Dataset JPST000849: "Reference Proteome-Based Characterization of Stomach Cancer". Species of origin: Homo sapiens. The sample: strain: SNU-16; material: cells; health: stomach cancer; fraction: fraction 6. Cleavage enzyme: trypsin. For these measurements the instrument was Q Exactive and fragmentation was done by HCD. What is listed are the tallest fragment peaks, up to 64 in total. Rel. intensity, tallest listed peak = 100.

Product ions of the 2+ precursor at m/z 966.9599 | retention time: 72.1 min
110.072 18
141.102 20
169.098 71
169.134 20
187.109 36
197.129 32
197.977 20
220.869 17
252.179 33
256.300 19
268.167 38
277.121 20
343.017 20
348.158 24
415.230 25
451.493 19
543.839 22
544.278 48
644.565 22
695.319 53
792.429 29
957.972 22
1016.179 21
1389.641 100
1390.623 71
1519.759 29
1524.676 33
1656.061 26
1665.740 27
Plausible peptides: {"APVFEPGGSMQQGMYTPK(+8.01)": 0.85}
Modifications: a heavy SILAC label on K18
Molecular formula: C79[13C]6H129N19[15N]2O26S2
Error: +2.7 ppm
Matched intensity: 52%
Backbone bonds with an ion: 5 of 17
From protein: E3 ubiquitin-protein ligase UBR3 (UBR3, Q6ZT12)
Residues: 838-855
Taxon: Homo sapiens
Measured neutral mass: 1931.905 Da
Order taken from the database: A1-P2, P6-T16, P17-K18
Peak labels:
mz,ion
141.102,a2
169.098,b2
169.134,int. PV-CO
197.129,int. PV
252.179,y2
268.167,b3
277.121,int. FE
415.230,b4
544.278,b5
695.319,y13²⁺
1389.641,y13
1665.740,y15